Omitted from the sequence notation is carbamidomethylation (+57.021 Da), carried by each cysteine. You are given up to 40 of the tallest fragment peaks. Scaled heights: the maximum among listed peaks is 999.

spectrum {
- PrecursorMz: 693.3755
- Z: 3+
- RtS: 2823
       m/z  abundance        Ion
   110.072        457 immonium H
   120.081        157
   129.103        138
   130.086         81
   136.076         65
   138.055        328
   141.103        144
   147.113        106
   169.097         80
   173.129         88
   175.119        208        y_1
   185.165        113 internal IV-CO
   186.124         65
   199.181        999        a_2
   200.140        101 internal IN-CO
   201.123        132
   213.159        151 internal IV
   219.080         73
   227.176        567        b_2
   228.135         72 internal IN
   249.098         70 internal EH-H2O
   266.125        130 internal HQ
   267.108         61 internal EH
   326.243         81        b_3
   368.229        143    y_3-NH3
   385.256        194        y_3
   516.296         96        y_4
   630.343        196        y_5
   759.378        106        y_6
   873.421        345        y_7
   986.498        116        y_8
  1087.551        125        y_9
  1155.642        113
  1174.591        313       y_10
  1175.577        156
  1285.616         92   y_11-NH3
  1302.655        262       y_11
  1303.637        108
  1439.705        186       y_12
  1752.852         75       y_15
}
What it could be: {"IIVLAEHQSTINENMPLR": "confident, 99%"}
Formula: C90H152N26O28S
Intensity explained: 74%
Observed mass: 2077.105 Da
Residues whose order the peaks leave open: L4-E6, P16-L17

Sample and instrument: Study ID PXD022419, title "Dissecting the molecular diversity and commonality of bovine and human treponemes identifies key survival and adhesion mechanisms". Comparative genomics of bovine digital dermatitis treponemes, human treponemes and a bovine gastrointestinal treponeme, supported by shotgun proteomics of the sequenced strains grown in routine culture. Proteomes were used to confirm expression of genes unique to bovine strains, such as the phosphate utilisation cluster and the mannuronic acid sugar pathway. The protease here was trypsin. Run on Q Exactive.